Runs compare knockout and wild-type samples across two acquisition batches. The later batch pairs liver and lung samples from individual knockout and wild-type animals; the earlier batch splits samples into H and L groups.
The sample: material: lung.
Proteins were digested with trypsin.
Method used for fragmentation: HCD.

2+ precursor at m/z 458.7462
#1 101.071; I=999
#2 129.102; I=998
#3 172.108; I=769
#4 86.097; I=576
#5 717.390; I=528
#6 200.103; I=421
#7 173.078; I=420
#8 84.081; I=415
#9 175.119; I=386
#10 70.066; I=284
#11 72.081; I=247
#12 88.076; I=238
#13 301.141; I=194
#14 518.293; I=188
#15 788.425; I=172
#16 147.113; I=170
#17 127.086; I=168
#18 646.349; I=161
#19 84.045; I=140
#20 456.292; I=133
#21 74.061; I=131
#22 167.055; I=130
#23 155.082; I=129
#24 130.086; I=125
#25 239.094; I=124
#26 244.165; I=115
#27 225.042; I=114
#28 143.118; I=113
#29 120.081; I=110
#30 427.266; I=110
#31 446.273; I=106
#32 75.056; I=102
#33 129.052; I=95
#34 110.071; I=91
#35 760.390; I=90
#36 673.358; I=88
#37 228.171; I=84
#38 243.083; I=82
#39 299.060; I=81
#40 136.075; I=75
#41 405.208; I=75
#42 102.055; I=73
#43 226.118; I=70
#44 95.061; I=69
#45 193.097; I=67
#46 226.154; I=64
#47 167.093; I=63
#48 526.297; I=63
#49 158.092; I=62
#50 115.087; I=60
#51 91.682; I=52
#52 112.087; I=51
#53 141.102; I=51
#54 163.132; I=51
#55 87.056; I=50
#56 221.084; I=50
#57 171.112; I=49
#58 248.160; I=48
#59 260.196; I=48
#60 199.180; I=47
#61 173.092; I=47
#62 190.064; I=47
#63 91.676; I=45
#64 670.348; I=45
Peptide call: [+57.0215]-AAAQTLER
Match confidence: 80%
Could also be: anything else 20%
Peak identities: 74.061 (immonium T) | 84.045 (immonium E-18) | 86.097 (immonium L/I) | 101.071 (a1) | 102.055 (immonium E) | 112.087 (immonium R-17) | 158.092 (y1-17) | 172.108 (a2) | 175.119 (y1) | 200.103 (b2) | 518.293 (y4) | 646.349 (y5) | 717.390 (y6) | 788.425 (y7)